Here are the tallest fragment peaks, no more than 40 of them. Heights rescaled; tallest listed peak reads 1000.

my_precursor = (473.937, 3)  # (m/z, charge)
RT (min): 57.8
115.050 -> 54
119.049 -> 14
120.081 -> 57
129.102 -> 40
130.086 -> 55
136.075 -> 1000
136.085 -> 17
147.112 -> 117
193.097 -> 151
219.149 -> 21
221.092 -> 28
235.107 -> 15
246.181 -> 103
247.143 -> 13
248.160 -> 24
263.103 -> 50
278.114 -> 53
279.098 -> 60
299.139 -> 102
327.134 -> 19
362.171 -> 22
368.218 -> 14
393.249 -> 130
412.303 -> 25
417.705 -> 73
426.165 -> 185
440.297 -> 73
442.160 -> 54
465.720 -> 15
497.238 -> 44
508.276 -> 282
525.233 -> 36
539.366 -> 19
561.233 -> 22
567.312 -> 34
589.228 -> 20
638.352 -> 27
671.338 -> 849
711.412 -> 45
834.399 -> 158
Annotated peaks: y1 +K = 147.11, y2 +T = 248.16, y5 +GYV = 567.31, y6 +A = 638.35, b4 = 440.30, b5 +V = 539.37, b7 +GD = 711.41, y1-H2O = 129.10, y1-NH3 = 130.09, b2-NH3^2+ = 120.08, a4 = 412.30, immonium Y = 136.08
Peptide call: RVALVGDAAGYVTK
Estimated confidence: 99%
Other possibilities: none found
Modifications: none
Monoisotopic mass: 1418.7882 Da
Explained intensity: 37%
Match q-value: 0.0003
From protein: Geranylgeranyl diphosphate reductase, chloroplastic (CHLP, Q9CA67)
Position in protein: 327-340
Order not shown by the fragments: R1-L4, G6-D7, G10-V12
Probable co-eluting peptide: GGYYDFVK, 2+, precursor 474.73. Ions: b2 = 115.05, y2 = 246.18, b3 = 278.11, y3 = 393.25, y4 = 508.28, y5 = 671.34, y6 = 834.40

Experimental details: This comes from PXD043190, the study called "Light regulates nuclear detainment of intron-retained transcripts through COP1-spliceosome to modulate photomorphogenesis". The sample is from Arabidopsis thaliana. Protein digestion was performed with trypsin. Precursors were fragmented using HCD; instrument: Orbitrap Fusion.